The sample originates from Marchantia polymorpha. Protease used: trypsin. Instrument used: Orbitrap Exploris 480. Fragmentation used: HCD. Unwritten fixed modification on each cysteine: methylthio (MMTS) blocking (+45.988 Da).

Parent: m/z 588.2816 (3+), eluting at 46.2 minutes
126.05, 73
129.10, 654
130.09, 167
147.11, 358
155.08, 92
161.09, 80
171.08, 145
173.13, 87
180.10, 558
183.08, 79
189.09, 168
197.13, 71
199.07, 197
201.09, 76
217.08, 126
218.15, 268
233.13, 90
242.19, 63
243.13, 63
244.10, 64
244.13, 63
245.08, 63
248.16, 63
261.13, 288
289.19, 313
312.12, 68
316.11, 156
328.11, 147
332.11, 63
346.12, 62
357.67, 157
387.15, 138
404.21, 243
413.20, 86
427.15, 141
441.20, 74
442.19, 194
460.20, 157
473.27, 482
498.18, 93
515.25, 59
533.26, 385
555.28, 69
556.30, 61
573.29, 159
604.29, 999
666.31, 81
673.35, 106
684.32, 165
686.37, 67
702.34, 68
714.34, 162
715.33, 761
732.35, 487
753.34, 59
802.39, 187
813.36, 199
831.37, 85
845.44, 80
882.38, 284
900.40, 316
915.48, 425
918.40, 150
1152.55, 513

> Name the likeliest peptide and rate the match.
{"ESELKDESLQAEDAAK": "firm"}

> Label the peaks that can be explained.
{"129.10": "y1-H2O", "130.09": "y1-NH3", "147.11": "y1", "183.08": "AE-H2O internal", "189.09": "a2", "199.07": "b2-H2O", "201.09": "AE internal", "217.08": "b2", "218.15": "y2", "242.19": "LK internal", "243.13": "EL internal", "244.13": "KD internal", "245.08": "DE internal", "289.19": "y3", "316.11": "AED internal", "328.11": "b3-H2O", "332.11": "DES internal", "346.12": "b3", "357.67": "y7-H2O++", "387.15": "AEDA internal", "404.21": "y4", "441.20": "b4-H2O", "460.20": "KDES internal", "515.25": "y5-H2O", "533.26": "y5", "604.29": "y6", "684.32": "b6-H2O", "702.34": "b6", "714.34": "y7-H2O", "715.33": "y7-NH3", "732.35": "y7", "813.36": "b7-H2O", "831.37": "b7", "845.44": "y8", "900.40": "b8-H2O", "918.40": "b8"}